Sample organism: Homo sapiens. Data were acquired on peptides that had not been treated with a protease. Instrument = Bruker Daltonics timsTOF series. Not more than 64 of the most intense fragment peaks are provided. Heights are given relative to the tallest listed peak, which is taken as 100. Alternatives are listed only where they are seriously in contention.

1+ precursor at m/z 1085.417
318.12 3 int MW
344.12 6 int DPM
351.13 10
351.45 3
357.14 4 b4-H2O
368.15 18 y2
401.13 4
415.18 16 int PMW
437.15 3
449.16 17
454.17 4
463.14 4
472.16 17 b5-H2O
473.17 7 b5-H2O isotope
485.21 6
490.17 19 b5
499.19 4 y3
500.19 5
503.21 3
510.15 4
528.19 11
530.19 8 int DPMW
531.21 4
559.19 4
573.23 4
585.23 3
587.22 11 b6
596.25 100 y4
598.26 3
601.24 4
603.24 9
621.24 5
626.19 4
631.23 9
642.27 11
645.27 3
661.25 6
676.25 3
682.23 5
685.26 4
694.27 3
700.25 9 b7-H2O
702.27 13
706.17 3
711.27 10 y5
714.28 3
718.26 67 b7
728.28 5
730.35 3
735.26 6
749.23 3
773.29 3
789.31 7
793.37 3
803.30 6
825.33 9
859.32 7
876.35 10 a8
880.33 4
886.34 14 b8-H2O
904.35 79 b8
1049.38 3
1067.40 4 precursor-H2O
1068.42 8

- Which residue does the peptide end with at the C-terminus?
  The residue is tyrosine (Y).

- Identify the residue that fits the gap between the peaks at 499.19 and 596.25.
  It works out to 97.06, which fits proline (P) (residue mass 97.05).

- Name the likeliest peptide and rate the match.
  {"TSDADPMWY": "high, 99%"}

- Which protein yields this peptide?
  DNA-directed RNA polymerase III subunit RPC2 (POLR3B, Q9NW08), residues 66 to 74.

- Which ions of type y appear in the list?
  y2, y3, y4 and y5.